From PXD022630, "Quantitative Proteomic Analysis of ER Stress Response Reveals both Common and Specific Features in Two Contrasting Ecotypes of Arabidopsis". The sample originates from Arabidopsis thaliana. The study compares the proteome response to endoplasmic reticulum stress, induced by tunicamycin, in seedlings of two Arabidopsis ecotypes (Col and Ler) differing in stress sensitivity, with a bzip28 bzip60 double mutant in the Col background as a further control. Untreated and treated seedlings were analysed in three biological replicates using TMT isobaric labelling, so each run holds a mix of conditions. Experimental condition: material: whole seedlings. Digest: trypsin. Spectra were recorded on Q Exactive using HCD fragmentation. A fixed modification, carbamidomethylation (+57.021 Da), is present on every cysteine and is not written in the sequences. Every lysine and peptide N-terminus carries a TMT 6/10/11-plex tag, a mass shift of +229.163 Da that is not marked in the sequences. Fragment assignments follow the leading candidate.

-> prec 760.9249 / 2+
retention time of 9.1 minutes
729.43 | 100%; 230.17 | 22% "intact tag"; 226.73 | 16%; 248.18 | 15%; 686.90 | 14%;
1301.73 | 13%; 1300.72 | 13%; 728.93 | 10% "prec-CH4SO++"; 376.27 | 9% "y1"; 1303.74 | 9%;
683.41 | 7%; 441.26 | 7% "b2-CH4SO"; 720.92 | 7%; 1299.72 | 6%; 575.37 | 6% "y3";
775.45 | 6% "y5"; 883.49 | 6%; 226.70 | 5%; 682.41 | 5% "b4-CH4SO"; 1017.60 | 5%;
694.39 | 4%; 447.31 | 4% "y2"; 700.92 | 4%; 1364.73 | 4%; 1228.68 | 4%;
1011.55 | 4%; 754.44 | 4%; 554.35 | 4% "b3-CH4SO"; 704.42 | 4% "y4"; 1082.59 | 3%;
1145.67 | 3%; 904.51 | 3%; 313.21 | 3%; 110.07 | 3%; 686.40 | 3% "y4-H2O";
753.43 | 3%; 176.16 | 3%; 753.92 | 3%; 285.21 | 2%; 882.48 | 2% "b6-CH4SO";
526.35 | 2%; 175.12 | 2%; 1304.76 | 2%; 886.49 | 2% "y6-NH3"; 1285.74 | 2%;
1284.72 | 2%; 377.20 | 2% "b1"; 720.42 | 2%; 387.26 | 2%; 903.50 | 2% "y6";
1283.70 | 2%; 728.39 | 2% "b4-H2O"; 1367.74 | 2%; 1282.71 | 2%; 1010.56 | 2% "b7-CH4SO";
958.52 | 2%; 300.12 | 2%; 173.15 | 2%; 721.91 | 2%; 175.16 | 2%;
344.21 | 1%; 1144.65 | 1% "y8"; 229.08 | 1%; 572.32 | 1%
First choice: M[Oxidation]QLQAEQAK
How sure: 0.90
Chemical formula: C59[13C]8H115N15[15N]2O20S
Theoretical neutral mass: 1519.8434 Da
Precursor error: -5.4 ppm
Share of listed intensity explained: 24%
Precursor neutral mass: 1519.835 Da
Stretches of unproven order: Q2-L3